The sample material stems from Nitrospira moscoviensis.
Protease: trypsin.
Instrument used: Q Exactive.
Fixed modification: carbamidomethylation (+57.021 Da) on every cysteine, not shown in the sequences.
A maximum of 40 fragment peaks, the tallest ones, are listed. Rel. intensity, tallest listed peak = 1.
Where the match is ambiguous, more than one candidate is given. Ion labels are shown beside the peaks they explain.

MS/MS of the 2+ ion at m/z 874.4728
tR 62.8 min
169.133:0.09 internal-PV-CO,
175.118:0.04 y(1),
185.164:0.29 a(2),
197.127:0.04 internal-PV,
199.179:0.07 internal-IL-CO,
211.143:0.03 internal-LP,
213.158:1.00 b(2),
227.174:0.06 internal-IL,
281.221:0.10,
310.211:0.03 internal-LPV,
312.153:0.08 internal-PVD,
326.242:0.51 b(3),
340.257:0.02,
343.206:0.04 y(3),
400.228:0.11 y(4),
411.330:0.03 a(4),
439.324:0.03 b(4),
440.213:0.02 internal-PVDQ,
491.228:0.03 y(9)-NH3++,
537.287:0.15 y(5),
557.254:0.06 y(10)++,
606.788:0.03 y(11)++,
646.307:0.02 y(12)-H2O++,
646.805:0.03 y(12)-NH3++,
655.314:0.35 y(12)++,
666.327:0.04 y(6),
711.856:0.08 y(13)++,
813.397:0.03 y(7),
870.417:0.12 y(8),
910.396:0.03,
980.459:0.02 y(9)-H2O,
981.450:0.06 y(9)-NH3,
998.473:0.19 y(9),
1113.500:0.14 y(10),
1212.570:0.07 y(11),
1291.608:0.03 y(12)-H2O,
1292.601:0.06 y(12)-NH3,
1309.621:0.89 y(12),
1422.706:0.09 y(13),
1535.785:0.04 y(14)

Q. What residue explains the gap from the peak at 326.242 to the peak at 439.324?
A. The difference is 113.082, which corresponds to leucine or isoleucine (L/I), residue mass 113.084.

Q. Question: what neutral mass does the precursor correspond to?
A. 1746.931 Da [(m/z − 1.00728) × 2].

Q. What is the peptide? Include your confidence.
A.
1) LVILPVDQGFEHGPAR - 0.99

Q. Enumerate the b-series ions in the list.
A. b2, b3 and b4.

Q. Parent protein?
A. fructose-bisphosphate aldolase (fbaB, A0A0K2GFX6), residues 38 to 53.